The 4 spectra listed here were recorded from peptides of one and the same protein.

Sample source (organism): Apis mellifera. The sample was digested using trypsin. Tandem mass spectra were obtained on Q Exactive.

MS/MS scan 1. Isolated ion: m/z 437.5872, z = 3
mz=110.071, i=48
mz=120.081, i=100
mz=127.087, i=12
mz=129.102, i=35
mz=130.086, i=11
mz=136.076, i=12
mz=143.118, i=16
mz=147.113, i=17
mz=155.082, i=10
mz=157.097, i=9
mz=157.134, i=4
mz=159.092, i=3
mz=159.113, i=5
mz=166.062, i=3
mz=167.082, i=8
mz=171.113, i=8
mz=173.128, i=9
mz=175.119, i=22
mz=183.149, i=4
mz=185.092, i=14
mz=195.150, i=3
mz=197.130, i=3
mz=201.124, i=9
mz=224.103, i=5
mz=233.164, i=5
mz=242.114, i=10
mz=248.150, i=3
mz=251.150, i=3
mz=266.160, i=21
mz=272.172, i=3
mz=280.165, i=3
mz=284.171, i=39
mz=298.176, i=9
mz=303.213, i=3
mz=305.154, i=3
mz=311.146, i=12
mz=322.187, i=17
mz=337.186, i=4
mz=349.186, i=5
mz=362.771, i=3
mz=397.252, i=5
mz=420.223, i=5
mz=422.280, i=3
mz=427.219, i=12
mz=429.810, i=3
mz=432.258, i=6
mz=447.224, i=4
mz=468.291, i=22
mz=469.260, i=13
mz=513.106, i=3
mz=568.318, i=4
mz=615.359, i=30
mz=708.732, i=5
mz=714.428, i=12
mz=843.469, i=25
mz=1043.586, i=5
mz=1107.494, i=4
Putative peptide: LGPSIEVFAIHK (99%)
Peak labels:
y1	147.113
y2	284.171
y3	397.252
y4	468.291
y5	615.359
y6	714.428
y9	1043.586
b2	171.113
y1-H2O	129.102
y1-NH3	130.086
y2-H2O	266.160
b4-H2O	337.186
a2	143.118
GP-CO internal	127.087
GP internal	155.082
PS-CO internal	157.097
PS-H2O internal	167.082
SI-CO internal	173.128
PS internal	185.092
SI internal	201.124
GPS-H2O internal	224.103
GPS internal	242.114
IH internal	251.150
PSI-H2O internal	280.165
PSI internal	298.176
AIH internal	322.187
PSIE internal	427.219
EVFA internal	447.224
H immonium	110.071
F immonium	120.081

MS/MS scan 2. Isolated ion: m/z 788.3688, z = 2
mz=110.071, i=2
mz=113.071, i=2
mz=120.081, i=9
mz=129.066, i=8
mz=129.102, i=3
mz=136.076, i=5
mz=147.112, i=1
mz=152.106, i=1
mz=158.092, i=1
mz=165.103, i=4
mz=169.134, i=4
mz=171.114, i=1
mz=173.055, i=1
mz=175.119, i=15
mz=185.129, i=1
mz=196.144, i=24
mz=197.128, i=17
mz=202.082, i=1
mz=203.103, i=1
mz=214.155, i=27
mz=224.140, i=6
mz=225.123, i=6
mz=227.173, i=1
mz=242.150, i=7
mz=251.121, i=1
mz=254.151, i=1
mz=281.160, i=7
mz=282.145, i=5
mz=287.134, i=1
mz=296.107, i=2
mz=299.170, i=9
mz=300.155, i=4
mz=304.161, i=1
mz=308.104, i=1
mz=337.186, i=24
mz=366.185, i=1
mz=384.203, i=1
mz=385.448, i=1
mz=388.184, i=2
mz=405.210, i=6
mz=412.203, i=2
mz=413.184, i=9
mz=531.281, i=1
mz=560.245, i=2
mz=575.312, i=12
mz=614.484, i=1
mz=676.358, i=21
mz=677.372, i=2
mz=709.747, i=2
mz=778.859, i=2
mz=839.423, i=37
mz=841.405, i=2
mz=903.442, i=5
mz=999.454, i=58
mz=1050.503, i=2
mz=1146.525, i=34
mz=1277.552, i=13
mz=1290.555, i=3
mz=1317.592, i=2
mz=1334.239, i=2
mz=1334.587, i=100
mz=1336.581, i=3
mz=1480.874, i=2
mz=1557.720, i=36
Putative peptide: QIGMFC(cam)YTGLTER (99%)
Peak labels:
y1	175.119
y2	304.161
y3	405.210
y5	575.312
y6	676.358
y7	839.423
y8	999.454
y9	1146.525
y10	1277.552
y11	1334.587
b2	242.150
b3	299.170
y1-NH3	158.092
y2-NH3	287.134
y3-NH3	388.184
b2-H2O	224.140
b2-NH3	225.123
b3-H2O	281.160
b3-NH3	282.145
b4-H2O	412.203
b4-NH3	413.184
b5-NH3	560.245
a2	214.155
IG internal	171.114
FC(cam) internal	308.104
F immonium	120.081
Y immonium	136.076

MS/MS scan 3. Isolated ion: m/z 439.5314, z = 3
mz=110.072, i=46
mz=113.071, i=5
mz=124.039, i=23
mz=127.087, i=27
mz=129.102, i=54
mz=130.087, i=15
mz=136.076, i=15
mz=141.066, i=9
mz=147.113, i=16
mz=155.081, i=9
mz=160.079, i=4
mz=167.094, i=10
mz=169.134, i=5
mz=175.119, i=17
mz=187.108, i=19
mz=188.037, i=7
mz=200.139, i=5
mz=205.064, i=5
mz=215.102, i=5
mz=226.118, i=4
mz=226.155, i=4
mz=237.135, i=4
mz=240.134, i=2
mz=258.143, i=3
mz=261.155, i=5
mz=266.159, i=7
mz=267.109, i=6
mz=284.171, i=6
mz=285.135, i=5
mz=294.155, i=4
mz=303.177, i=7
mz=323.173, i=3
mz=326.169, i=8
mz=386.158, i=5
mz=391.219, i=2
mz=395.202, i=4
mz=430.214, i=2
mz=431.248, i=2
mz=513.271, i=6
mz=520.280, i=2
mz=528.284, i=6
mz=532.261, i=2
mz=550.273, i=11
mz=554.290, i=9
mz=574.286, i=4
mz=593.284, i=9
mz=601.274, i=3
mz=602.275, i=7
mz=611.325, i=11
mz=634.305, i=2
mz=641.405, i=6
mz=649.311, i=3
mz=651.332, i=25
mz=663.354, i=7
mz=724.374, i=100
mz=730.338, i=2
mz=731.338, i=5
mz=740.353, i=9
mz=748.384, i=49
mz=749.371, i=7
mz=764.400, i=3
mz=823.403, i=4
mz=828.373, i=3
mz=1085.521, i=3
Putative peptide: GM(ox)YSNPPNHGAR (99%)
Peak labels:
y1	175.119
y3	303.177
y6	651.332
y6++	326.169
y7	748.384
b2	205.064
y6-NH3	634.305
b2-CH4SO	141.066
H immonium	110.072
Y immonium	136.076

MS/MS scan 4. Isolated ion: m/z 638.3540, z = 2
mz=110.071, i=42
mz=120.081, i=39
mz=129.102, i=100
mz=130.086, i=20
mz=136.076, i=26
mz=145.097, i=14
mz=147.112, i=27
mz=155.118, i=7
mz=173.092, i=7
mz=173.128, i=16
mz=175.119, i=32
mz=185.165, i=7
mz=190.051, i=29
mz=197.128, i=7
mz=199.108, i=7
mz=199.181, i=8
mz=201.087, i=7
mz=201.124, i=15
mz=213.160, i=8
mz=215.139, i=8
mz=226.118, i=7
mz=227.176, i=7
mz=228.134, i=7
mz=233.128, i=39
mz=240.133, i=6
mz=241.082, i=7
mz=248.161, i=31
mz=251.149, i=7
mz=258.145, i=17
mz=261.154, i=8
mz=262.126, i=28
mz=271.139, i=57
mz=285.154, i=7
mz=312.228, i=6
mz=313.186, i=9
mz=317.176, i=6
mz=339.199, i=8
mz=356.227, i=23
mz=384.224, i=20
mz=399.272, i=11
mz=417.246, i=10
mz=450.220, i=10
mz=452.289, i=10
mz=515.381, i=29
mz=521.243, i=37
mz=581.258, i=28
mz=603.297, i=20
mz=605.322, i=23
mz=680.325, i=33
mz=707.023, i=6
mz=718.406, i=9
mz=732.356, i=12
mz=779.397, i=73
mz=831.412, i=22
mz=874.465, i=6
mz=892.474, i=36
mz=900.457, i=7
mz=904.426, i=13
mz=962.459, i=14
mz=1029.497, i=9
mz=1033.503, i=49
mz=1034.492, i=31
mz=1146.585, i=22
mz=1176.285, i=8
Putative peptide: VGNLIVVMSDTK (99%)
Peak labels:
y1	147.112
y2	248.161
y4	450.220
y5	581.258
y6	680.325
y7	779.397
y8	892.474
b3	271.139
b4	384.224
y1-NH3	130.086
y8-H2O	874.465
a2	129.102
a4	356.227
GNL internal	285.154
IVV internal	312.228

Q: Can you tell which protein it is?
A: Aspartate aminotransferase (LOC727622, A0A7M7MV57).

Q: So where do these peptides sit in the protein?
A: LGPSIEVFAIHK (10-21), VGNLIVVMSDTK (261-272), GMYSNPPNHGAR (287-298), QIGMFCYTGLTER (350-362).

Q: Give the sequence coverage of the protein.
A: 12%, that is 49 of 414 residues.